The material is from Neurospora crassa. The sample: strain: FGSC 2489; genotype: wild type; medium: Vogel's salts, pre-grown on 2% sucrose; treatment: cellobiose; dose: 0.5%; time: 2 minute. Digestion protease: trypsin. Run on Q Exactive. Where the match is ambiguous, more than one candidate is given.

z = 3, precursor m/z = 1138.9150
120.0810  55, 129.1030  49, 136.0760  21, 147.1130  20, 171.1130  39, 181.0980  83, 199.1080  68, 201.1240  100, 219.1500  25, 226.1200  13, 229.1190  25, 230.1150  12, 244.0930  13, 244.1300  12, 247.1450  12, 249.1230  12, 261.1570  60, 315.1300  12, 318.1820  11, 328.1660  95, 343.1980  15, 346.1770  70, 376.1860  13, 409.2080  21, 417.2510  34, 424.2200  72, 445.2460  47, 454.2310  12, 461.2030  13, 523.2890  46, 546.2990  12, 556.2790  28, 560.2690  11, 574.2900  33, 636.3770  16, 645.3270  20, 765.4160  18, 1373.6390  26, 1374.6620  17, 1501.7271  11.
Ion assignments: 147.1130 is y1 +K, 261.1570 is y2 +N, 424.2200 is y3 +Y, 523.2890 is y4 +V, 636.3770 is y5 +I, 765.4160 is y6 +E, 229.1190 is b2 +DI, 574.2900 is b5 +PTF, 129.1030 is y1-H2O, 244.1300 is y2-NH3, 409.2080 is b4-H2O, 556.2790 is b5-H2O, 201.1240 is a2, 171.1130 is internal-PT-CO, 181.0980 is internal-PT-H2O, 199.1080 is internal-PT, 219.1500 is internal-FV-CO, 230.1150 is internal-TQ, 244.0930 is internal-DQ, 247.1450 is internal-FV, 249.1230 is internal-TF, 315.1300 is internal-ADQ, 328.1660 is internal-PTF-H2O, 343.1980 is internal-QIT, 346.1770 is internal-PTF, 376.1860 is internal-FVE, 445.2460 is internal-PTFV, 645.3270 is internal-PTFVEA, 120.0810 is Imm-F, 136.0760 is Imm-Y
Rank 1: DIPTFVEASAIADQITQLKGDYSSVEIVYNK
Reliability: 90%
Mods: none
Formula: C153H240N36O52
Monoisotopic mass: 3413.7242 Da
Explained intensity: 87%
Backbone bonds with an ion: 8 of 30
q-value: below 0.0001
Taxon: Neurospora crassa